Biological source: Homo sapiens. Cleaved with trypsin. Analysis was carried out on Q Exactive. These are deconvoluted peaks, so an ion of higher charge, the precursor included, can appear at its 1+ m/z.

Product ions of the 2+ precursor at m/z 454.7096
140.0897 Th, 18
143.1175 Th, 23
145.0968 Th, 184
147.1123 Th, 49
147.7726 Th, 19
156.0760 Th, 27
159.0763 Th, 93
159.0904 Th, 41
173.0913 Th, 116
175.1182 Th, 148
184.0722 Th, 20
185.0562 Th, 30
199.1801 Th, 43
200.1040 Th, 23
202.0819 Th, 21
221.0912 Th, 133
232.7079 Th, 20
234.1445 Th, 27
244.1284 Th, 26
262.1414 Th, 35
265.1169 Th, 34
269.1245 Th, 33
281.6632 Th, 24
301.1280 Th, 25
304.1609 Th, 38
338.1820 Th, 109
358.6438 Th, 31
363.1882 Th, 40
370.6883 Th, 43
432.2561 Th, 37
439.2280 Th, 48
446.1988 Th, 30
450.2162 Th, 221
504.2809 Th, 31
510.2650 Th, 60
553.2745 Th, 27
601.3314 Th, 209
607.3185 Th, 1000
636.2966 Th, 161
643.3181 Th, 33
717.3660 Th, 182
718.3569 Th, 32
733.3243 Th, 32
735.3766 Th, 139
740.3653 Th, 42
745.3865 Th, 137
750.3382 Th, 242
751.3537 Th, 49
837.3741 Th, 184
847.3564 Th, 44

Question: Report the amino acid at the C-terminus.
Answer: Residue: lysine (K).

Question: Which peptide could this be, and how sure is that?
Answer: ASNWSTDK (confidence 99%)

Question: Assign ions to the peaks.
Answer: y1 = 147.1123 | y2 = 262.1414 | y3 = 363.1882 | y4 = 450.2162 | y5 = 636.2966 | y6 = 750.3382 | y7 = 837.3741 | b2 = 159.0763 | y2-H2O = 244.1284 | y6-NH3 = 733.3243 | precursor-NH3²⁺ = 446.1988 | Imm-W = 159.0904